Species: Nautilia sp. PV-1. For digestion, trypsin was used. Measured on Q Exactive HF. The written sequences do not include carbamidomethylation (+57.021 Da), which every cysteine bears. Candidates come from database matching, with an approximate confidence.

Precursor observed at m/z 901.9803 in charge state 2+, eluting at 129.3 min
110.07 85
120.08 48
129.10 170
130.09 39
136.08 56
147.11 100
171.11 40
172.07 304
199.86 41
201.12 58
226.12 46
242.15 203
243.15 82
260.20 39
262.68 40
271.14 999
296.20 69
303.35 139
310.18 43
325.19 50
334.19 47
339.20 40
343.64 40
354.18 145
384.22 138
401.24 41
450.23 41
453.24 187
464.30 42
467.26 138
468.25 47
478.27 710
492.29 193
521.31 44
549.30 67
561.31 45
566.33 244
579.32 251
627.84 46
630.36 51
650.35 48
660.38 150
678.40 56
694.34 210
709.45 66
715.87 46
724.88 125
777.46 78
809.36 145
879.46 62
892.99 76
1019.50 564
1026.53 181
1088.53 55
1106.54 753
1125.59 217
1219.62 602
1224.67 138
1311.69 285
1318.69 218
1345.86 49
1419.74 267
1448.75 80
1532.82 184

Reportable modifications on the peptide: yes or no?
Nope.

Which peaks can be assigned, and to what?
y(1) +K = 147.11 | y(2) +Y = 310.18 | y(4) +PA = 478.27 | y(5) +T = 579.32 | y(6) +D = 694.34 | y(7) +D = 809.36 | y(9) +PI = 1019.50 | y(10) +S = 1106.54 | y(11) +I = 1219.62 | y(12) +V = 1318.69 | y(13) +T = 1419.74 | y(14) +L = 1532.82 | b(2) +NG = 172.07 | b(3) +V = 271.14 | b(4) +L = 384.22 | y(1)-H2O = 129.10 | y(1)-NH3 = 130.09 | y(10)-H2O = 1088.53 | b(5)-H2O = 467.26 | b(5)-NH3 = 468.25 | b(6)-H2O = 566.33 | a(3) = 243.15 | internal-TV = 201.12 | internal-TVIS = 401.24 | Y immonium = 136.08

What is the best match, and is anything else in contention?
NGVLTVISPIDDTPAYK
Match probability: 0.99